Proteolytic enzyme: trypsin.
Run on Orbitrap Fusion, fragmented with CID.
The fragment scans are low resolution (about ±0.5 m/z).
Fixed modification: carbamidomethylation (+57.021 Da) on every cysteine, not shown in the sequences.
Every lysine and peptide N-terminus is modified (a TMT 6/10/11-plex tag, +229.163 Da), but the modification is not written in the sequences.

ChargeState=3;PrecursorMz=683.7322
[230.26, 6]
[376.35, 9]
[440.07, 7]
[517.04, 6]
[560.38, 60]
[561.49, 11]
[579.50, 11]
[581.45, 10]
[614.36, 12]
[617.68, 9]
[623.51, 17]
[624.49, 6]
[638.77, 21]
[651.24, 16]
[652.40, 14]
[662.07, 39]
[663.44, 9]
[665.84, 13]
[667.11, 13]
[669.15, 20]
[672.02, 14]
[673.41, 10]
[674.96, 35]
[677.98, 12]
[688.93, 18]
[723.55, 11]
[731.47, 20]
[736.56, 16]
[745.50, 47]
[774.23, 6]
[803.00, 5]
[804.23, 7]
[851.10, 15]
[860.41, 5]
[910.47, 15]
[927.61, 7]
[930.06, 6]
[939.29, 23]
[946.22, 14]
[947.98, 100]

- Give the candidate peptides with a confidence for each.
  1) TNTEEKNTLPSK (prob. 99%)

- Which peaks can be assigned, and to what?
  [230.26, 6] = ?
[376.35, 9] = y1
[440.07, 7] = ?
[517.04, 6] = ?
[560.38, 60] = y3
[561.49, 11] = y3 isotope
[579.50, 11] = ?
[581.45, 10] = b6++
[614.36, 12] = ?
[617.68, 9] = ?
[623.51, 17] = y7++
[624.49, 6] = ?
[638.77, 21] = b7++
[651.24, 16] = ?
[652.40, 14] = ?
[662.07, 39] = ?
[663.44, 9] = ?
[665.84, 13] = ?
[667.11, 13] = ?
[669.15, 20] = ?
[672.02, 14] = ?
[673.41, 10] = y4
[674.96, 35] = ?
[677.98, 12] = p-H2O+++
[688.93, 18] = b8++
[723.55, 11] = ?
[731.47, 20] = ?
[736.56, 16] = b9-H2O++
[745.50, 47] = b9++
[774.23, 6] = ?
[803.00, 5] = y10++
[804.23, 7] = b5
[851.10, 15] = y11-H2O++
[860.41, 5] = y11++
[910.47, 15] = ?
[927.61, 7] = ?
[930.06, 6] = ?
[939.29, 23] = ?
[946.22, 14] = ?
[947.98, 100] = ?